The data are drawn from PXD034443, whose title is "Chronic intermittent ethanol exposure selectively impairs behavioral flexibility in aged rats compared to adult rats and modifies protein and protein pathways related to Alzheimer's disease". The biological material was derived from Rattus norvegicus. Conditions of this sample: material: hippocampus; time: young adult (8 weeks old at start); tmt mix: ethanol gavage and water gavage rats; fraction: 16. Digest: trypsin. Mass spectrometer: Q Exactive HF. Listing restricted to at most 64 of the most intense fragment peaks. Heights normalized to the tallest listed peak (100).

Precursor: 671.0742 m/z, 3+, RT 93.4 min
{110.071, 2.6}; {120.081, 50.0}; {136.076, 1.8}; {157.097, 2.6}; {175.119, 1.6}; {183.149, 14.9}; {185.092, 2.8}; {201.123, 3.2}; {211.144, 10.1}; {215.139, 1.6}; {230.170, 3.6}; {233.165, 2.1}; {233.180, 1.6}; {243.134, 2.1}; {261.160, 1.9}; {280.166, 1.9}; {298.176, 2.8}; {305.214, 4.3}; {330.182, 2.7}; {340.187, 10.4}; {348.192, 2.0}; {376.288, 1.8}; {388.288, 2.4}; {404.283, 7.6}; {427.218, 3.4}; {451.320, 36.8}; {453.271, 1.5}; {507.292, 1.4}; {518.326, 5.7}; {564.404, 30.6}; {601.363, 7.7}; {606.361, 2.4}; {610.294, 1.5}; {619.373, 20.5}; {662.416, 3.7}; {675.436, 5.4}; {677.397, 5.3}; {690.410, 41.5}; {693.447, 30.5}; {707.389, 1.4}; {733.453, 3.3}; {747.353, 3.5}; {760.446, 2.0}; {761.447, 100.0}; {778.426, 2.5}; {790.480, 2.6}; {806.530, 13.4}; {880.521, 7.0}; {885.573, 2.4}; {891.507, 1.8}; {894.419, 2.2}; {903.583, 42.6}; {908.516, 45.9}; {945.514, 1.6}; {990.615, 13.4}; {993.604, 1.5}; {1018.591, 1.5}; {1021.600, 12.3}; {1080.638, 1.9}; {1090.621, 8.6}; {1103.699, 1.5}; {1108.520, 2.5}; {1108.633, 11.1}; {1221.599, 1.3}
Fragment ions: 451.320 is y1, 564.404 is y2, 693.447 is y3, 806.530 is y4, 903.583 is y5, 990.615 is y6, 1103.699 is y7, 404.283 is b1, 518.326 is b2, 619.373 is b3, 690.410 is b4, 761.447 is b5, 908.516 is b6, 1021.600 is b7, 1108.633 is b8, 675.436 is y3-H2O, 885.573 is y5-H2O, 601.363 is b3-H2O, 1090.621 is b8-H2O, 376.288 is a1, 662.416 is a4, 733.453 is a5, 880.521 is a6, 993.604 is a7, 1080.638 is a8, 157.097 is int SP-CO, 183.149 is int PL-CO, 185.092 is int SP, 201.123 is int LS, 211.144 is int PL, 215.139 is int LE-CO, 233.165 is int FL-CO, 243.134 is int LE, 261.160 is int FL, 280.166 is int LSP-H2O, 298.176 is int LSP, 330.182 is int FLS-H2O, 340.187 is int PLE, 348.192 is int FLS, 427.218 is int SPLE, 453.271 is int PLEL, 120.081 is imm F, 305.214 is intact tag
Possible peptides:
#1 (tmtpro)-VNTAAFLSPLELK(tmtpro), probability 0.99
PTMs: a TMTpro tag on the N-terminus and a TMTpro tag on K13
Precursor error: -0.1 ppm
Share of listed intensity explained: 92%
Bonds covered: 12 of 12
Protein match: CD2-associated protein (Cd2ap, F1LRS8)
Protein's organism: Rattus norvegicus
Order not fixed by the main ion series: none